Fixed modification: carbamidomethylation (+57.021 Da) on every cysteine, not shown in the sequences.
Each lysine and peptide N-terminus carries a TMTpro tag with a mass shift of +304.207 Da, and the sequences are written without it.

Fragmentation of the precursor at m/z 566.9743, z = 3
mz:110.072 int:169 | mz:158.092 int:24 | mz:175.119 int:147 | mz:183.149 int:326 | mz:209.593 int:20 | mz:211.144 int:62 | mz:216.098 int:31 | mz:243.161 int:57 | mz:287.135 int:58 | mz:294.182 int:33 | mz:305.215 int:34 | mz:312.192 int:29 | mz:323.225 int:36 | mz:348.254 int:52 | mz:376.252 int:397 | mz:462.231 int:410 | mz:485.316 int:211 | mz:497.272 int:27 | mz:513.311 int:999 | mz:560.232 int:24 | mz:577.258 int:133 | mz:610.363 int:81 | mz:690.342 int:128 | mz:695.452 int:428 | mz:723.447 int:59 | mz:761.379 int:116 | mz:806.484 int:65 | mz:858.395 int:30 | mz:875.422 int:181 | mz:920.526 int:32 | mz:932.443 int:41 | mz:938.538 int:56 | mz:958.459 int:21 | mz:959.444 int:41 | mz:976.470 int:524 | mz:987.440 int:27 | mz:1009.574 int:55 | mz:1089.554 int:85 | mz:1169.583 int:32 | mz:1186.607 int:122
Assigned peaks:
y1+ +R	175.119
y4+ +GTE	462.231
y5+ +D	577.258
y6+ +I	690.342
y7+ +A	761.379
y8+ +N	875.422
y9+ +T	976.470
y10+ +I	1089.554
y11+ +P	1186.607
b1+ +A	376.252
b2+ +H	513.311
b3+ +P	610.363
b4+ +I	723.447
b6+ +TN	938.538
b7+ +A	1009.574
y1-NH3+	158.092
y2-NH3+	287.135
y5-NH3+	560.232
y8-NH3+	858.395
y9-H2O+	958.459
y9-NH3+	959.444
y11-NH3+	1169.583
b5-H2O+	806.484
b6-H2O+	920.526
a1+	348.254
a2+	485.316
a4+	695.452
int(PI-CO)	183.149
int(PI)	211.144
int(TN)	216.098
int(PIT-H2O)	294.182
int(PIT)	312.192
int(PITNA)	497.272
imm H	110.072
intact tag	305.215
Best match: AHPITNAIDGTER (99%)
Modifications: only the fixed ones
Molecular formula: C66[13C]7H120N20[15N]2O24
Bond coverage: 10 of 12
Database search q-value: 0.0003
Neutral mass: 1697.901 Da
Residues the ladder does not order: G10-E12

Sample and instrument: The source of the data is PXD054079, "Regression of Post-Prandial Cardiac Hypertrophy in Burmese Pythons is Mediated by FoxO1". Taxon: Python bivittatus. Sample conditions: material: heart ventricle tissue; mixed: pooled feeding timepoints (TMT multiplex). The proteins underwent trypsin digestion. Which instrument? Q Exactive HF-X. Where isotope peaks gave a fragment's charge, it was converted to its singly charged m/z.